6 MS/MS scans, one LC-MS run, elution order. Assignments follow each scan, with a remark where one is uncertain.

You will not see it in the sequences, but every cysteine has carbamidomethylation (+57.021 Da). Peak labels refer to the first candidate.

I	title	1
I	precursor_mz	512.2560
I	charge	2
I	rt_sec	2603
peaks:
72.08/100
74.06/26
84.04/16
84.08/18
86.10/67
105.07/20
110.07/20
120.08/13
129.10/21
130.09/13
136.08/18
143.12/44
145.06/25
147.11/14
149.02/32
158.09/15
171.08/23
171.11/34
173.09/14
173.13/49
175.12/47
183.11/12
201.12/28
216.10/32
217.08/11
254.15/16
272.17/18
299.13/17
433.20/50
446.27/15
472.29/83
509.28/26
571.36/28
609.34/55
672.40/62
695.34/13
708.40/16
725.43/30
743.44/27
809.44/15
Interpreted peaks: {"147.11": "y1", "217.08": "b2", "129.10": "y1-H2O", "130.09": "y1-NH3", "74.06": "a1", "72.08": "Imm-V", "84.08": "Imm-K-NH3", "86.10": "Imm-L/I"}
Top candidate: TDMDTTLVK
Estimated probability: 90%
Alternative assignments: n/a

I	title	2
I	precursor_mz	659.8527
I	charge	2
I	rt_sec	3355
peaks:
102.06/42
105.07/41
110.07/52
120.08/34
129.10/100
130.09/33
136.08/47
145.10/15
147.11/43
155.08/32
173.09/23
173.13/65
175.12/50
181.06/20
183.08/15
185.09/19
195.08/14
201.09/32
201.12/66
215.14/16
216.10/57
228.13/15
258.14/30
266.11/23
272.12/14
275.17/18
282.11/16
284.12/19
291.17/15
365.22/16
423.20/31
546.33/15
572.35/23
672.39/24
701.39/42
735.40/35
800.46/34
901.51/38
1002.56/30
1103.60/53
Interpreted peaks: {"175.12": "y1", "572.35": "y5", "701.39": "y6", "800.46": "y7", "901.51": "y8", "1002.56": "y9", "1103.60": "y10", "216.10": "b2", "102.06": "Imm-E"}
Top candidate: SQTTTVEVNLAR
Estimated probability: 99%
Alternative assignments: n/a

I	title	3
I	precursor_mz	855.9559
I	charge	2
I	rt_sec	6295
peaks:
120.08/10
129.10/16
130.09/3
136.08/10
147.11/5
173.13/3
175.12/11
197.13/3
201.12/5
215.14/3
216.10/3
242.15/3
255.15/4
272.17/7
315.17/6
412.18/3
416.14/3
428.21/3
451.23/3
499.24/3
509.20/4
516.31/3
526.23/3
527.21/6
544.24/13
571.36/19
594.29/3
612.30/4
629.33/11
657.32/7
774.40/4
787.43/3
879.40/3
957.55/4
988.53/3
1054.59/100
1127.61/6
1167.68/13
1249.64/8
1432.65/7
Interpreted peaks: {"175.12": "y1", "272.17": "y2", "571.36": "y5", "787.43": "y7", "957.55": "y9", "1054.59": "y10", "1167.68": "y11", "315.17": "b3", "544.24": "b5", "657.32": "b6", "255.15": "y2-NH3", "412.18": "b4-NH3", "526.23": "b5-H2O", "527.21": "b5-NH3", "629.33": "a6", "173.13": "internal SI-CO", "197.13": "internal LT-H2O", "201.12": "internal SI", "215.14": "internal LT"}
Top candidate: KGENDIPGLTDVSIPR
Estimated probability: 99%
Alternative assignments: n/a

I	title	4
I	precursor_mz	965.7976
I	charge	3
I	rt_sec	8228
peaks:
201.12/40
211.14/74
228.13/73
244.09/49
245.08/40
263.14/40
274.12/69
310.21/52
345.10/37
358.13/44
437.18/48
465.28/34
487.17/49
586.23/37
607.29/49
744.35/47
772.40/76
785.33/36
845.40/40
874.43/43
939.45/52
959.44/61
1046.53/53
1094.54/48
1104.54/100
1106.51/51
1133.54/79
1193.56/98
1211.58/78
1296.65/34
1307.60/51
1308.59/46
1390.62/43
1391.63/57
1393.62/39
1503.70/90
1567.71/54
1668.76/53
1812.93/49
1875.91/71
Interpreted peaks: {"607.29": "y5", "744.35": "y6", "845.40": "y7", "959.44": "y8", "1106.51": "y9", "1193.56": "y10", "1307.60": "y11", "1567.71": "y13", "1391.63": "y24++", "228.13": "b2", "1390.62": "y12-CH4SO", "1503.70": "y13-CH4SO", "1094.54": "y19-NH3++", "310.21": "internal PLV"}
Top candidate: LNNEYGTNIPLVLM(+15.99)NSFNTHTETEK
Estimated probability: 90%
Alternative assignments: n/a

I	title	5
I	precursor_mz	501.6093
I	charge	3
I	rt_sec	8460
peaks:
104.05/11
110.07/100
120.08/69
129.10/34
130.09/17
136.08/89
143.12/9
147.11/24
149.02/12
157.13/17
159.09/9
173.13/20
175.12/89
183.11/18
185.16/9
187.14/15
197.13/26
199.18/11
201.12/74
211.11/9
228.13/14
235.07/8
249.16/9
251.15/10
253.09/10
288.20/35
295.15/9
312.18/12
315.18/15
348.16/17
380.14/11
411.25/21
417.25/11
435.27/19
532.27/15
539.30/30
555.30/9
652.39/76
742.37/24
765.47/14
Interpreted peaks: {"175.12": "y1", "312.18": "y2", "411.25": "y3", "539.30": "y4", "652.39": "y5", "765.47": "y6", "235.07": "b2", "348.16": "b3", "295.15": "y2-NH3", "173.13": "internal SL-CO", "183.11": "internal SL-H2O", "201.12": "internal SL", "228.13": "internal LN", "104.05": "Imm-M", "110.07": "Imm-H", "136.08": "Imm-Y"}
Top candidate: M(+15.99)SLLNYILQVHR
Estimated probability: 99%
Alternative assignments: n/a

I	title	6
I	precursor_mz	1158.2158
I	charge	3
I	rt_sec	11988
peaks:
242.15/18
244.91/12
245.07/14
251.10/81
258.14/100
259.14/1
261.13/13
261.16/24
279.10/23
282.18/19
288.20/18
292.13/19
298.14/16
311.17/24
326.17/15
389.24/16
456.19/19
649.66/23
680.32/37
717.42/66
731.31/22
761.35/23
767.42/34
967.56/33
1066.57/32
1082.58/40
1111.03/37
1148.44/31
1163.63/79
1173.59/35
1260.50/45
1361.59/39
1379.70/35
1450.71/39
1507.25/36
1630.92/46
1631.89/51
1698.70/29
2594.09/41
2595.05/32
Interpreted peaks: {"389.24": "y3", "717.42": "y7", "967.56": "y9", "1082.58": "y10", "279.10": "b2", "1361.59": "b12", "258.14": "y2-H2O", "1163.63": "y11-H2O", "1379.70": "y13-H2O", "251.10": "a2", "242.15": "internal IGA"}
Top candidate: DYSADCLAHNLTYQFLYESVDHIGASIIEK
Estimated probability: 60%
Alternative assignments: other - 40%

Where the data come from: Sample from Schistosoma mansoni. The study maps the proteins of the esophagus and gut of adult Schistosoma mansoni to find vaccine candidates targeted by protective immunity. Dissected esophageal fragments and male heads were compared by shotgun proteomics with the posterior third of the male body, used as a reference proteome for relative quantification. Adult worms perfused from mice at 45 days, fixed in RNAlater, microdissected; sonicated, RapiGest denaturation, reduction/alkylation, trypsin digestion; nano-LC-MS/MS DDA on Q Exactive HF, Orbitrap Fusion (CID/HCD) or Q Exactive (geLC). Recorded for this sample: material: male posterior third (back end); time: adult, 45 days after mouse infection; sex: male. Protease: trypsin.